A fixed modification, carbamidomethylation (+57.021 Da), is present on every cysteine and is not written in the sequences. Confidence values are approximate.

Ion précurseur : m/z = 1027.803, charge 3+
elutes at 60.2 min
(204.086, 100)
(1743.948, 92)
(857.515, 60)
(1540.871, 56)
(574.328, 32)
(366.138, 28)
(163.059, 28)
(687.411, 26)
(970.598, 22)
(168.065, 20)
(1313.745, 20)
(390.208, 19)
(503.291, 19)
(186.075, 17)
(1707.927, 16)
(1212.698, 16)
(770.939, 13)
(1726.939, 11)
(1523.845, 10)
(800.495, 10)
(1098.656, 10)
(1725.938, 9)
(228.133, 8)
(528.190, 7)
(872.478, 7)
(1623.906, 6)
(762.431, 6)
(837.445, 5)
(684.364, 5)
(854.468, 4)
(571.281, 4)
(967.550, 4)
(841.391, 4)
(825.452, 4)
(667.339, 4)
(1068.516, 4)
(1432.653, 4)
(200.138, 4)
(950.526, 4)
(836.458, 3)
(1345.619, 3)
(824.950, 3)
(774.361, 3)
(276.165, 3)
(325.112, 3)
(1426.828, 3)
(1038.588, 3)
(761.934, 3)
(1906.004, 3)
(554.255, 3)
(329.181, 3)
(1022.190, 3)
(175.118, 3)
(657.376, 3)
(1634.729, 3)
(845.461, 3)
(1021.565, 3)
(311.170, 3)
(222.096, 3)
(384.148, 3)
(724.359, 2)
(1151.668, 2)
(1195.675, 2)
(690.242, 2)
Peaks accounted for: y1 +R = 175.118 | y2 +T = 276.165 | y3 +N = 390.208 | y4 +I = 503.291 | y5 +A = 574.328 | y6 +L = 687.411 | y7 +L = 800.495 | y8 +G = 857.515 | y9 +L = 970.598 | y10 +Q = 1098.656 | y11 +N = 1212.698 | y12 +T = 1313.745 | y12^2 = 657.376 | y13 +L = 1426.828 | b2 +NL = 228.133 | b3 +T = 329.181 | b5 +NQ = 571.281 | b6 +L = 684.364 | b8 +GL = 854.468 | b9 +L = 967.550 | b10 +A = 1038.588 | b11 +I = 1151.668 | y11-NH3 = 1195.675 | b3-H2O = 311.170 | b5-NH3 = 554.255 | b6-NH3 = 667.339 | b7-NH3 = 724.359 | b8-H2O = 836.458 | b8-NH3 = 837.445 | b9-NH3 = 950.526 | b10-NH3 = 1021.565 | a2 = 200.138 | ox HexNAc-2H2O = 168.065 | ox HexNAc-H2O = 186.075 | ox HexNAc = 204.086 | ox HexHexNAc = 366.138 | ox Hex2HexNAc = 528.190 | Y0^2 = 770.939 | Y1^2 = 872.478 | Y0 = 1540.871 | Y1 = 1743.948
First choice: N(HexNAc2Hex7)LTNQLGLLAINTR (90%)
Mods: an N-glycan of composition HexNAc2Hex7 on N1
Chemical formula: C124H213N23O66
Theoretical neutral mass: 3080.4018 Da
Backbone bonds with an ion: 13 of 13
Taxon: Mus musculus
Precursor neutral mass: 3080.387 Da
Order taken from the database: none

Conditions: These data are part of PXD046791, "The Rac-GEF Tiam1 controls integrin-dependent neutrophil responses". Derived from Mus musculus. Recorded for this sample: material: neutrophils; treatment: fMLP; bait GST-Rac1-G15A; extract: GST-Rac1-G15A pull-down, high-pH reversed-phase fractions. Protease used: trypsin. MS2 spectra: HCD, acquired on Orbitrap Fusion Lumos.